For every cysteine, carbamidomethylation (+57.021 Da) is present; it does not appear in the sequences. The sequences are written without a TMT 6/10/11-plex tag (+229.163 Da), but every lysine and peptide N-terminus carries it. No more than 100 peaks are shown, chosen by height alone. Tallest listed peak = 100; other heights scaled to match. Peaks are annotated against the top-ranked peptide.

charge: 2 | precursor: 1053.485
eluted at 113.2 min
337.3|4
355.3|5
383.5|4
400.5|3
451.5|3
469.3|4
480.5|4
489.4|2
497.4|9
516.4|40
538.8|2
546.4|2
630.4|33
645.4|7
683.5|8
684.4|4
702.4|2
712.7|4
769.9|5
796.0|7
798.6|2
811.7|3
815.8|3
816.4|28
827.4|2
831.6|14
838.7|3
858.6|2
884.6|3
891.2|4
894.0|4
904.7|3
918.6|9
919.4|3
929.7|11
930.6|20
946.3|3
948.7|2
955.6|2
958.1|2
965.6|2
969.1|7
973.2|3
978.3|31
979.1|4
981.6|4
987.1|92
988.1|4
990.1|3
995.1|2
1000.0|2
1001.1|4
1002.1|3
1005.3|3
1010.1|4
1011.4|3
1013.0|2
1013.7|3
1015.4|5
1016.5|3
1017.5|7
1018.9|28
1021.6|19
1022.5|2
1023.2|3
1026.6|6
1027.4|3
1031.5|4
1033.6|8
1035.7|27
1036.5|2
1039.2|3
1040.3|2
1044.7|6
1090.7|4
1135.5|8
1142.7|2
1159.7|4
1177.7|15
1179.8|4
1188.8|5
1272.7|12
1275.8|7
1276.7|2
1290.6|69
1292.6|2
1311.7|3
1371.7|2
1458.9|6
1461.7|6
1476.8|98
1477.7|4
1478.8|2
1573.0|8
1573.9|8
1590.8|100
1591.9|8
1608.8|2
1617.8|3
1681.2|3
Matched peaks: 516.4 y5+, 630.4 y6+, 816.4 y7+, 929.7 y8+, 1275.8 y12+, 1461.7 y14+, 1617.8 y16+, 489.4 b2+, 546.4 b3+, 645.4 b4+, 702.4 b5+, 831.6 b6+, 918.6 b7+, 1033.6 b8+, 1090.7 b9+, 1177.7 b10+, 1290.6 b11+, 1476.8 b12+, 1590.8 b13+, 1159.7 b10-H2O+, 1272.7 b11-H2O+, 1573.9 b13-NH3+, 1276.7 y12+ iso1, 1477.7 b12+ iso1, 1591.9 b13+ iso1
Call: CVGVGESDGSIWNPDGID [high, 99%]
Mods: only the fixed ones
Chemical formula: C86[13C]4H137N22[15N]O33S
Calculated mass: 2104.9574 Da

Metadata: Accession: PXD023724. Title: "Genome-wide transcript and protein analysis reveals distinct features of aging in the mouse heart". The sample analysed here came from Mus musculus. Whole hearts lysed in SDS buffer, reduced/alkylated, methanol/chloroform precipitated, Lys-C/trypsin digested, TMT 10-plex labelled, basic reversed-phase fractionated into 24 fractions, LC-MS/MS on Orbitrap Fusion. Conditions of this sample: strain: Diversity Outbred; material: heart; mixed in run: 10 mice of ages 6, 12 and 18 months, both sexes. Digestion of the proteins employed trypsin. Instrument: Orbitrap Fusion, CID. Fragment m/z values are accurate only to about 0.5.